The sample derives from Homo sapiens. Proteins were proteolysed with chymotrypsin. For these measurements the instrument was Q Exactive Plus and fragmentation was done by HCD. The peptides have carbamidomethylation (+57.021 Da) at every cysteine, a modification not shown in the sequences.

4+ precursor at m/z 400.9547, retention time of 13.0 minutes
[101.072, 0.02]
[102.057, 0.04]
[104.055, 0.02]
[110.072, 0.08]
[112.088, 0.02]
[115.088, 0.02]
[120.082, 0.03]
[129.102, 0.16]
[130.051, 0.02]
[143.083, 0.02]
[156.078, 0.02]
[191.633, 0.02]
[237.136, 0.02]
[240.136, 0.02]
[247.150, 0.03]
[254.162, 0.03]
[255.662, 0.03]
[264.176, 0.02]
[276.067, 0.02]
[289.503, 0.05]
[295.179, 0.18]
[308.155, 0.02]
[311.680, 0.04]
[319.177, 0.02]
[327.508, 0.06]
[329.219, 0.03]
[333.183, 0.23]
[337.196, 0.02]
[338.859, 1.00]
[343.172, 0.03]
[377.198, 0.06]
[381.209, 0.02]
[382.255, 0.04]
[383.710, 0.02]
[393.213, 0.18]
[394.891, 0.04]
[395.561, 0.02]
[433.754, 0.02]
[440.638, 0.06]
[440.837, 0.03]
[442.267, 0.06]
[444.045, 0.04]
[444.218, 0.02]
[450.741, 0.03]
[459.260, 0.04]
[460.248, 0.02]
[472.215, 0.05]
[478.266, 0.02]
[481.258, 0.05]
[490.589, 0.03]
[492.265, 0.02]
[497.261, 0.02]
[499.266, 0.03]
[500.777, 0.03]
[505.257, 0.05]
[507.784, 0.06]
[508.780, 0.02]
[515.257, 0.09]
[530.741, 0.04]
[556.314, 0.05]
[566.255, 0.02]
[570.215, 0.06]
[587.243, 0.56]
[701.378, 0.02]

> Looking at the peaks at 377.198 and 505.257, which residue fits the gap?
The residue mass of glutamine (Q) is 128.059, which matches the gap of 128.059.

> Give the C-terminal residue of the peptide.
M, methionine.

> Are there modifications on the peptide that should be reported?
No modification to report.

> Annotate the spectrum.
377.198 [y3 +ARM], 505.257 [y4 +Q], 381.209 [y6++ +KQ], 459.260 [y7++ +R], 507.784 [y8++ +P], 338.859 [y8+++], 343.172 [b3 +RGE], 472.215 [b4 +E], 587.243 [b5 +D], 450.741 [y7-NH3++], 570.215 [b5-NH3], 444.218 [a4], 254.162 [internal PR], 382.255 [internal PRK], 101.072 [Q immonium], 102.057 [E immonium], 104.055 [M immonium], 112.088 [R-NH3 immonium]

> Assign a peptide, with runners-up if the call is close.
- RGEEDPRKQQARM - 0.99